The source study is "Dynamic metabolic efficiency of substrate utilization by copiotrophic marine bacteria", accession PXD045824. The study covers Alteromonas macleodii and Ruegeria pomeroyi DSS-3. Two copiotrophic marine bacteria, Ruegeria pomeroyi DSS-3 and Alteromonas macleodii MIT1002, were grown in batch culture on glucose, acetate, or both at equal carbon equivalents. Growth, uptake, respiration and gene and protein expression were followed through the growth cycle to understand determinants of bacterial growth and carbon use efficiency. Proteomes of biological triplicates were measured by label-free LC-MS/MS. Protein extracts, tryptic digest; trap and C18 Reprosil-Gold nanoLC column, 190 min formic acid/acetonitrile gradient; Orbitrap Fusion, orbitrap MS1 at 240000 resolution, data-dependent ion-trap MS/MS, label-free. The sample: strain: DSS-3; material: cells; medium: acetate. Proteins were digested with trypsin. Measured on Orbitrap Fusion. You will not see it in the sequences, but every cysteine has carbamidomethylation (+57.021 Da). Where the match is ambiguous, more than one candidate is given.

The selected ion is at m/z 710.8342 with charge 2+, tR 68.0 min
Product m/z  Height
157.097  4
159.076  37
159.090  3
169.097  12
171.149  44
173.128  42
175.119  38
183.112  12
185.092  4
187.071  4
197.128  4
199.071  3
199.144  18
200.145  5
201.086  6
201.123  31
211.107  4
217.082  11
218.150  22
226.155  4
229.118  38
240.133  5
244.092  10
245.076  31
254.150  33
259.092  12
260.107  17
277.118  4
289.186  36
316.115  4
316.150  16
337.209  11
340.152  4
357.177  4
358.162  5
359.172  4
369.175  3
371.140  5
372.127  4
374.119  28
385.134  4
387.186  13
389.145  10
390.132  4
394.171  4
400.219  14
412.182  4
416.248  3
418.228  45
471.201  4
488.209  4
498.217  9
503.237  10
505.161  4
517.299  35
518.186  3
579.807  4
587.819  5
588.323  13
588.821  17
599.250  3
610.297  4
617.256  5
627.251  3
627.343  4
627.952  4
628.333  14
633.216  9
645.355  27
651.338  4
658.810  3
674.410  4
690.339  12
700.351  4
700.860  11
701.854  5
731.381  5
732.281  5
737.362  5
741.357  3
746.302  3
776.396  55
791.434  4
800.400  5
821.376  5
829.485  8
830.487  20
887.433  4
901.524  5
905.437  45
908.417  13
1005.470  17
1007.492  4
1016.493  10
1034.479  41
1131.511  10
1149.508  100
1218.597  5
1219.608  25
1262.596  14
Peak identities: 218.150: y2 +AK, 289.186: y3 +A, 418.228: y4 +E, 517.299: y5 +V, 645.355: y6 +Q, 776.396: y7 +M, 905.437: y8 +E, 1034.479: y9 +E, 1149.508: y10 +D, 1262.596: y11 +I, 159.076: b2 +AS, 387.186: b4 +ID, 201.123: y2-NH3, 400.219: y4-H2O, 627.343: y6-H2O, 628.333: y6-NH3, 887.433: y8-H2O, 254.150: b3-H2O, 369.175: b4-H2O, 498.217: b5-H2O, 201.086: int EA, 217.082: int DE-CO, 229.118: int ID, 245.076: int DE, 259.092: int EE, 260.107: int MQ, 316.150: int SID, 340.152: int IDE-H2O, 357.177: int QVE, 358.162: int IDE, 359.172: int MQV, 374.119: int DEE, 390.132: int EEM, 505.161: int DEEM
Top candidate: ASIDEEMQVEAAK - confident
Mods: none | Chemical formula: C58H97N15O24S | Theoretical neutral mass: 1419.6552 Da | Intensity explained: 58% | Bonds covered: 10 of 12 | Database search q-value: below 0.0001 | Neutral mass: 1419.654 Da